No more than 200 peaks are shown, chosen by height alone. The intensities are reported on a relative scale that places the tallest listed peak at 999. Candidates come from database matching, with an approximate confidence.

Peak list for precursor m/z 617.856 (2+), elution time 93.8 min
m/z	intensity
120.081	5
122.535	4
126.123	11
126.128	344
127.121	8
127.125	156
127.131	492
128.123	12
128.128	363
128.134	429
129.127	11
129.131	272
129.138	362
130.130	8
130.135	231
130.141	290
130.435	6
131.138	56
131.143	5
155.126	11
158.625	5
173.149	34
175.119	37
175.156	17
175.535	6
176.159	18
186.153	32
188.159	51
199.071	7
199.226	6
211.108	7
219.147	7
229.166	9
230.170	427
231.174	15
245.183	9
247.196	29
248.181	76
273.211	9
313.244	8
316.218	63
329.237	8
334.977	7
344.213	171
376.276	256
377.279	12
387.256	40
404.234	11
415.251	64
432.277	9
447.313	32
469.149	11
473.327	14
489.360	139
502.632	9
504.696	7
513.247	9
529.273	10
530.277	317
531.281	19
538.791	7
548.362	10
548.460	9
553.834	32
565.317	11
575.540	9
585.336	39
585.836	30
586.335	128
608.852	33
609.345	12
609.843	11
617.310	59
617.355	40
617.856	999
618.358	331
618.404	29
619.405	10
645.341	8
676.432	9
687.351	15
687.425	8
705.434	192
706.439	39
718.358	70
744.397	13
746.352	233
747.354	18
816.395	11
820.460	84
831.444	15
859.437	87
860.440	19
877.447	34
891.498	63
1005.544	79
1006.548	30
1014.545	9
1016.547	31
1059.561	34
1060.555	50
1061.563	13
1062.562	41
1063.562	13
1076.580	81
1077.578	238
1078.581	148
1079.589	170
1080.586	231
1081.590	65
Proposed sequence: (tmt)-NADSEIK(tmt) (85%); else (tmt)-NADDTLK(tmt) (10%)
PTMs: a TMT 6/10/11-plex tag on the N-terminus and a TMT 6/10/11-plex tag on K7
Cleavages seen: 5 of 6
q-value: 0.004
Precursor neutral mass: 1233.697 Da
Order taken from the database: S4-E5
Peak labels (best match):
126.123,reporter ion
126.128,reporter ion
127.121,reporter ion
127.125,reporter ion
127.131,reporter ion
128.123,reporter ion
128.128,reporter ion
128.134,reporter ion
129.127,reporter ion
129.131,reporter ion
129.138,reporter ion
130.130,reporter ion
130.135,reporter ion
130.141,reporter ion
131.138,reporter ion
131.143,reporter ion
230.170,tag ion
231.174,tag ion M+1
316.218,a1
344.213,b1
376.276,y1
377.279,y1 M+1
387.256,a2
415.251,b2
489.360,y2
513.247,b3-NH3
530.277,b3
531.281,b3 M+1
608.852,parent-H2O++
609.345,parent-NH3++
609.843,parent-NH3++ M+1
617.856,parent++
618.358,parent++ M+1
687.425,y4-H2O
705.434,y4
706.439,y4 M+1
718.358,a5
746.352,b5
747.354,b5 M+1
820.460,y5
831.444,a6
859.437,b6
860.440,b6 M+1
891.498,y6

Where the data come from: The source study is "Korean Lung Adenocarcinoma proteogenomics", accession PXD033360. Species sampled: Homo sapiens. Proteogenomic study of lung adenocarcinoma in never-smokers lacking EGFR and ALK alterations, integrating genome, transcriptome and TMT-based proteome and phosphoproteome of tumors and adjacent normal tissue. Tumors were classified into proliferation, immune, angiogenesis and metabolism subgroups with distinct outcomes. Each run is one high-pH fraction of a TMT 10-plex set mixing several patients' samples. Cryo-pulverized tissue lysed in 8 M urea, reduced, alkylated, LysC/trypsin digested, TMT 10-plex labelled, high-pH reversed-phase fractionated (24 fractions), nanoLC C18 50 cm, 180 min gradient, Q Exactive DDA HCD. Sample details: material: lung tissue; clinical group: never-smoker lung adenocarcinoma without EGFR or ALK alteration; extract: tryptic peptides, high-pH reversed-phase fraction, global proteome; fraction: 23. Peptides were produced with trypsin as the protease. Data were collected with HCD fragmentation on Q Exactive.